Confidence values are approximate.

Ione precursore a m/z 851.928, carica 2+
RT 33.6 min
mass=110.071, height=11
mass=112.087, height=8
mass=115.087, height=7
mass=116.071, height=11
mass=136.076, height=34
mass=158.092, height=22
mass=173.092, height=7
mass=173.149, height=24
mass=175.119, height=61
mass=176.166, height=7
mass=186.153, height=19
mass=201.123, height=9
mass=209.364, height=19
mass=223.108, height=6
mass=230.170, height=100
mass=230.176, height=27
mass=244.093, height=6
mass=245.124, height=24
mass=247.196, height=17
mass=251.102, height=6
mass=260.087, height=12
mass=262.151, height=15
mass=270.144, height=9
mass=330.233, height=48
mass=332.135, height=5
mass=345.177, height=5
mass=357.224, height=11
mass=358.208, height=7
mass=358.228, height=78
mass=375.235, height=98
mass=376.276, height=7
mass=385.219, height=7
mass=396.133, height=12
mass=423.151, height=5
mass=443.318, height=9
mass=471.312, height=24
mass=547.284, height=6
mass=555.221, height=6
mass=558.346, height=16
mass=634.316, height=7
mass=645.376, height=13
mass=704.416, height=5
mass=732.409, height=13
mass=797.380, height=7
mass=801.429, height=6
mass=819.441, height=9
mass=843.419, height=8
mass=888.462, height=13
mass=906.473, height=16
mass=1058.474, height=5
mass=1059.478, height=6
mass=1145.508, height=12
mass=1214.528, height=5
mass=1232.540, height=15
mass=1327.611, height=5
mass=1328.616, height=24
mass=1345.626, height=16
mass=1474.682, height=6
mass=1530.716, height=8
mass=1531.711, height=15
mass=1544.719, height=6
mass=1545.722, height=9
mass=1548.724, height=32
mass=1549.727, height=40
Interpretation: (+229.16)-QLSSSSSYSGDISR
Conf.: 99%
Modified residues: a TMT 6/10/11-plex tag on the N-terminus
Molecular formula: C67[13C]4H116N19[15N]O28
Theoretical neutral mass: 1701.8372 Da
Backbone bonds with an ion: 12 of 13
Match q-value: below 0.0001
From protein: Multidrug resistance-associated protein 1 (ABCC1, P33527)
Protein positions: 913-926
Measured neutral mass: 1701.841 Da
Stretches of unproven order: G10-D11
Fragment ions:
mass=110.071, height=11 [none]
mass=112.087, height=8 [imm(R-NH3)]
mass=115.087, height=7 [none]
mass=116.071, height=11 [none]
mass=136.076, height=34 [imm(Y)]
mass=158.092, height=22 [y1-NH3]
mass=173.092, height=7 [none]
mass=173.149, height=24 [none]
mass=175.119, height=61 [y1]
mass=176.166, height=7 [none]
mass=186.153, height=19 [none]
mass=201.123, height=9 [internal LS]
mass=209.364, height=19 [none]
mass=223.108, height=6 [internal SY-CO]
mass=230.170, height=100 [whole tag]
mass=230.176, height=27 [none]
mass=244.093, height=6 [none]
mass=245.124, height=24 [y2-NH3]
mass=247.196, height=17 [none]
mass=251.102, height=6 [internal SY]
mass=260.087, height=12 [internal SGD]
mass=262.151, height=15 [y2]
mass=270.144, height=9 [none]
mass=330.233, height=48 [a1]
mass=332.135, height=5 [none]
mass=345.177, height=5 [none]
mass=357.224, height=11 [y3-H2O]
mass=358.208, height=7 [y3-NH3]
mass=358.228, height=78 [b1]
mass=375.235, height=98 [y3]
mass=376.276, height=7 [none]
mass=385.219, height=7 [none]
mass=396.133, height=12 [none]
mass=423.151, height=5 [internal YSGD]
mass=443.318, height=9 [a2]
mass=471.312, height=24 [b2]
mass=547.284, height=6 [y5]
mass=555.221, height=6 [none]
mass=558.346, height=16 [b3]
mass=634.316, height=7 [y6]
mass=645.376, height=13 [b4]
mass=704.416, height=5 [a5]
mass=732.409, height=13 [b5]
mass=797.380, height=7 [y7]
mass=801.429, height=6 [b6-H2O]
mass=819.441, height=9 [b6]
mass=843.419, height=8 [p-NH3²⁺]
mass=888.462, height=13 [b7-H2O]
mass=906.473, height=16 [b7]
mass=1058.474, height=5 [y10]
mass=1059.478, height=6 [y10 iso1]
mass=1145.508, height=12 [y11]
mass=1214.528, height=5 [y12-H2O]
mass=1232.540, height=15 [y12]
mass=1327.611, height=5 [y13-H2O]
mass=1328.616, height=24 [b11]
mass=1345.626, height=16 [y13]
mass=1474.682, height=6 [none]
mass=1530.716, height=8 [none]
mass=1531.711, height=15 [none]
mass=1544.719, height=6 [none]
mass=1545.722, height=9 [none]
mass=1548.724, height=32 [none]
mass=1549.727, height=40 [none]

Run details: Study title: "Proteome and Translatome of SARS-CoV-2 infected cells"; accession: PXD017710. Organism(s): Homo sapiens. The sample: run type: fraction series; material: cells; fraction: 2. Enzyme: trypsin. Acquired on Q Exactive HF with HCD.